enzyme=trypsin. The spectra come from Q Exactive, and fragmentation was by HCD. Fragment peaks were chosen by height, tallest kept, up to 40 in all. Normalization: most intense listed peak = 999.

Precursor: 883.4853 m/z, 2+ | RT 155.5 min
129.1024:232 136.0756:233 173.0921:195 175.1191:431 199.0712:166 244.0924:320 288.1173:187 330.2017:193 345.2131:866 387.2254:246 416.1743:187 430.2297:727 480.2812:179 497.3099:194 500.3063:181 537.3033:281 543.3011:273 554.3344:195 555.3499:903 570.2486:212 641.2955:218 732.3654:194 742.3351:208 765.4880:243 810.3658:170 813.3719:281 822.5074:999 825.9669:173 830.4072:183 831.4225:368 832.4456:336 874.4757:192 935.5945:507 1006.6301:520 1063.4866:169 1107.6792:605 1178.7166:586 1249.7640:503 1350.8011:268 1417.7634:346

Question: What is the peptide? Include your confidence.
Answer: TADQTAATAIGPIPLPTK 99%

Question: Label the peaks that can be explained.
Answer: y3 = 345.21, y5 = 555.35, y7 = 765.49, y8 = 822.51, y9 = 935.59, y10 = 1006.63, y11 = 1107.68, y12 = 1178.72, y13 = 1249.76, y14 = 1350.80, b2 = 173.09, b3 = 288.12, b4 = 416.17, y1-H2O = 129.10, b6-H2O = 570.25, b7-H2O = 641.30, b8-H2O = 742.34, b9-H2O = 813.37, precursor-H2O^2+ = 874.48, internal DQ = 244.09

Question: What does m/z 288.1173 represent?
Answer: m/z 288.1173: b3, the first 3 residues (TAD), charge 1+.